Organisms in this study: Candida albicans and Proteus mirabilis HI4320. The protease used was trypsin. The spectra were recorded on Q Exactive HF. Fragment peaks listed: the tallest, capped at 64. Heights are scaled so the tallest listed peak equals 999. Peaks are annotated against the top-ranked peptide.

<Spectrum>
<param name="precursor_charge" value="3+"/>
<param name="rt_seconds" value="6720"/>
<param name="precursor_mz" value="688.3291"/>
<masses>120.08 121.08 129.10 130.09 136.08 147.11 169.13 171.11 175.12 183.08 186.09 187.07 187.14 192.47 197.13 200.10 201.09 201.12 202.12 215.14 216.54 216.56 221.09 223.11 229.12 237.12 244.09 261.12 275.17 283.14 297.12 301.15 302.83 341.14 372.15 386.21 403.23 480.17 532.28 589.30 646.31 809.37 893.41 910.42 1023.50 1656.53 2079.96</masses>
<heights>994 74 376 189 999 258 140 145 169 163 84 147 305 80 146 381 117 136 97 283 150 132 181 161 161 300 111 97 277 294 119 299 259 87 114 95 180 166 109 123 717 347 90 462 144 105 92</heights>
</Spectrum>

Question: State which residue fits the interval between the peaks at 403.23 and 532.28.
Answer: Observed 129.05, residue mass 129.04, matched to glutamate (E).

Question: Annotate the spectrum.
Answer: immonium F 120.08, immonium F+i 121.08, y1-H2O 129.10, y1-NH3 130.09, immonium Y 136.08, y1 147.11, b2-NH3 183.08, internal-QG 186.09, internal-GE 187.07, internal-TI-CO 187.14, internal-TI-H2O 197.13, b2 200.10, y2-NH3 201.12, y4^2 202.12, internal-TI 215.14, internal-YG 221.09, internal-GGE 244.09, y3 275.17, b3-H2O 283.14, b3 301.15, internal-GGEQ 372.15, y4-NH3 386.21, y4 403.23, internal-SYND 480.17, y5 532.28, y6 589.30, y7 646.31, y8 809.37, b8 893.41, y9 910.42, y10 1023.50

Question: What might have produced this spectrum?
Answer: AQTISYNDFITYGGEQGAK - high, 99%